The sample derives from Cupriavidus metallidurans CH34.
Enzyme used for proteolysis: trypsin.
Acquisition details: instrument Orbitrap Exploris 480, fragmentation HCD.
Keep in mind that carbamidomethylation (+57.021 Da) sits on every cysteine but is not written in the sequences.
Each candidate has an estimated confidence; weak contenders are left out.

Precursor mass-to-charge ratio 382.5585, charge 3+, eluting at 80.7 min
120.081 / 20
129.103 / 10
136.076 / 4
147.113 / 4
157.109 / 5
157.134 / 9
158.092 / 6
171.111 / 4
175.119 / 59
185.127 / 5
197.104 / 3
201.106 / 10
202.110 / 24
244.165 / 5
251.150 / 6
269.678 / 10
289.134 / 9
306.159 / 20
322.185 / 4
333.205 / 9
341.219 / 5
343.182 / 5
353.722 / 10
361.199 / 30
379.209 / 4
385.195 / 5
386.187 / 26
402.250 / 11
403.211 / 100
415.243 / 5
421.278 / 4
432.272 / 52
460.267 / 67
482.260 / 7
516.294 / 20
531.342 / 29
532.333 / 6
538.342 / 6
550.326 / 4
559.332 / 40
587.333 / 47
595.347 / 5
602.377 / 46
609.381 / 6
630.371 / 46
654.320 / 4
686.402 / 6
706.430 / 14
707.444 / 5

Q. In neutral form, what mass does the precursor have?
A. 1144.654 Da. Working: subtract the proton mass 1.00728 from the m/z, then multiply by 3.

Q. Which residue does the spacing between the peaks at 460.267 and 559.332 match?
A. Taking the difference yields 99.065, in agreement with valine (V), residue mass 99.068.

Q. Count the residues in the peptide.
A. 10 residues long.

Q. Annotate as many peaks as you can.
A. 120.08 = imm F, 157.11 = y1-H2O, 157.13 = internal AL-CO, 158.09 = y1-NH3, 171.11 = internal VA, 175.12 = y1, 185.13 = internal AL, 197.10 = b2-NH3, 202.11 = y3++, 289.13 = y2-NH3, 306.16 = y2, 333.21 = a3, 361.20 = b3, 386.19 = y3-NH3, 403.21 = y3, 432.27 = a4, 460.27 = b4, 516.29 = y4, 531.34 = a5, 559.33 = b5, 587.33 = y5, 602.38 = a6, 630.37 = b6, 686.40 = y6

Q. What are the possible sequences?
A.
1) RGFVVALPMR [99%]

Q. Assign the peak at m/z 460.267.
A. Peak at m/z 460.267, assigned b4: the first 4 residues (RGFV), charge 1+.

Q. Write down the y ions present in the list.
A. y1, y2, y3, y4, y5 and y6.